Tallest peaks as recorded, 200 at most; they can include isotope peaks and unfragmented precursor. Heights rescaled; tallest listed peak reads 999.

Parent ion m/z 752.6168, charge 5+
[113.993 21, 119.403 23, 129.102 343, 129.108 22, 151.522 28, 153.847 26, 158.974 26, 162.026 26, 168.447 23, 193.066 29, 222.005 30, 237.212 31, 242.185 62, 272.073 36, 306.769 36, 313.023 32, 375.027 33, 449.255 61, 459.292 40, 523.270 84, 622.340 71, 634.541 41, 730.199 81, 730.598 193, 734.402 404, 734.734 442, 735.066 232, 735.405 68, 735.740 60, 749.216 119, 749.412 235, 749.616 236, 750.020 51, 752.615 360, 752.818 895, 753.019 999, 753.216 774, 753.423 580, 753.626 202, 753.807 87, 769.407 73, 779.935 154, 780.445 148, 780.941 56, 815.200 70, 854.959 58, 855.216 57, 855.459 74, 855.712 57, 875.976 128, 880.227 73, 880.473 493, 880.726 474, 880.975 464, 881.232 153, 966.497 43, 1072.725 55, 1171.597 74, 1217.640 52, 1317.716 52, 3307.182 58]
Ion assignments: 523.270 y4 | 622.340 y5 | 769.407 y6 | 449.255 y7++ | 242.185 b2 | 779.935 b12++ | 734.402 b17+++ | 880.473 y7-NH3 | 749.216 precursor-NH3^5 | 752.615 precursor^5 | 734.734 b17+++ 13C | 735.066 b17+++ 13C2 | 735.405 b17+++ 13C3 | 749.412 precursor-NH3^5 13C | 749.616 precursor-NH3^5 13C2 | 752.818 precursor^5 13C | 753.019 precursor^5 13C2 | 753.216 precursor^5 13C3
Putative peptide: LKTYFKFFIVRDPFERLISAFKDKFVHNPR
Assignment confidence: about even, 60%
Neutral mass: 3758.048 Da

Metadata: Sampled organism(s): Homo sapiens. Peptides were generated by digestion with trypsin. Ions fragmented via HCD.